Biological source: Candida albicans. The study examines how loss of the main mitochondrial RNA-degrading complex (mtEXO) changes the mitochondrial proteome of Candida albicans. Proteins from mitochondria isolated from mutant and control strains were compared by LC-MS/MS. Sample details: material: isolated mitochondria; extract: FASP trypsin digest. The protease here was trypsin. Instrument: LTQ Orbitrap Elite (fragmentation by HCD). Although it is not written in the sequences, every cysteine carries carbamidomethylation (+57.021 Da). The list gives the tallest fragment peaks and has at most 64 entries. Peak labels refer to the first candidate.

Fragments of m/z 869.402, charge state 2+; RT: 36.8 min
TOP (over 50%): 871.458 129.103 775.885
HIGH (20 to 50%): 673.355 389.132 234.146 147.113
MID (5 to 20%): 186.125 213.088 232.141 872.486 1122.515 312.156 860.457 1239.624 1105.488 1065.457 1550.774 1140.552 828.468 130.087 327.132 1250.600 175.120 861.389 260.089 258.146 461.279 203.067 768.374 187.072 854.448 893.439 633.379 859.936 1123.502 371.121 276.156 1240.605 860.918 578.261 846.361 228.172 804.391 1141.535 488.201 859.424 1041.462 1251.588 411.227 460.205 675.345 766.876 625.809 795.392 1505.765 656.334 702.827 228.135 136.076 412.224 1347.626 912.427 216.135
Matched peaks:
mz,ion
129.103,y1-18
673.355,y6
389.132,b4
234.146,y2
147.113,y1
1122.515,y10
1105.488,y10-17
1065.457,b10
130.087,y1-17
327.132,internal PDN
1250.600,y11
260.089,b3
461.279,y4
203.067,b2
768.374,y14^2
893.439,y8
371.121,b4-18
488.201,b5
460.205,a5
675.345,y12^2
625.809,y11^2
656.334,y6-17
136.076,Y immonium
216.135,y2-18
Interpretation: SDGEVKNDGYPDNLSK
Match probability: 99%
Lower-ranked matches: none
Chemical formula: C72H112N20O30 | Theoretical neutral mass: 1736.7853 Da | Share of listed intensity explained: 40% | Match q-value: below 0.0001 | Order not shown by the fragments: S1-D2, N7-D8, G9-Y10, P11-D12, N13-L14